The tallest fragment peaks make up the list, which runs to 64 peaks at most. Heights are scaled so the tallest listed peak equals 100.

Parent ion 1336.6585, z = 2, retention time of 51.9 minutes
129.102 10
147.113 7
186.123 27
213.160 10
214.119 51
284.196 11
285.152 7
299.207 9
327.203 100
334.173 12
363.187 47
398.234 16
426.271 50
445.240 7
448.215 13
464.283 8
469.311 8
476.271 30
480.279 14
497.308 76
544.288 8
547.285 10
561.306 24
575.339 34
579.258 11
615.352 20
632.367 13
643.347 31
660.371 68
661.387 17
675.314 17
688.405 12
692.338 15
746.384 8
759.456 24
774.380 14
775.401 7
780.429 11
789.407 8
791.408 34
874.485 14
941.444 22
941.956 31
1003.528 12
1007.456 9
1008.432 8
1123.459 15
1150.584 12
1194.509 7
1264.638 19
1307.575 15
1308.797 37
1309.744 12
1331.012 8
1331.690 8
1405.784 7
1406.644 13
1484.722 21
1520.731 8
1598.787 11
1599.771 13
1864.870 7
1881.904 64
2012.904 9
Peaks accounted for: 129.102 y1-H2O | 147.113 y1 | 186.123 a2 | 213.160 int. VL | 214.119 b2 | 284.196 int. LVA | 299.207 a3 | 327.203 b3 | 334.173 int. VAY | 363.187 y3 | 426.271 b4 | 469.311 a5 | 476.271 y4 | 480.279 b5-NH3 | 497.308 b5 | 575.339 y5 | 643.347 b6-NH3 | 660.371 b6 | 759.456 y7 | 774.380 b7-NH3 | 791.408 b7 | 874.485 y8 | 941.444 y16(2+) | 1003.528 y9 | 1150.584 y10 | 1264.638 y11 | 1484.722 y13 | 1864.870 y16-NH3 | 1881.904 y16
Candidate: NVLVAYMPWNGYNFEDAIVISEK
Confidence: confident, 99%
Molecular formula: C124H182N28O36S
Mass error: +1.2 ppm
Explained intensity: 65%
Cleavages seen: 16 of 22
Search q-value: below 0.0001
Protein: DNA-directed RNA polymerase subunit beta (rpoB, B2UQY2)
Position in protein: 747-769
Protein's organism: Akkermansia muciniphila
Measured neutral mass: 2671.302 Da
Order not shown by the fragments: N1-V2, P8-N10, G11-Y12, A17-I18, S21-E22

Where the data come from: The sample was obtained from Akkermansia muciniphila ATCC BAA-835. Recorded for this sample: strain: MucT (ATCC BAA-835); material: cells; medium: basal medium; treatment: vehicle control; time: 21 h. The digestion used trypsin. Acquisition: HCD on Orbitrap Exploris 480.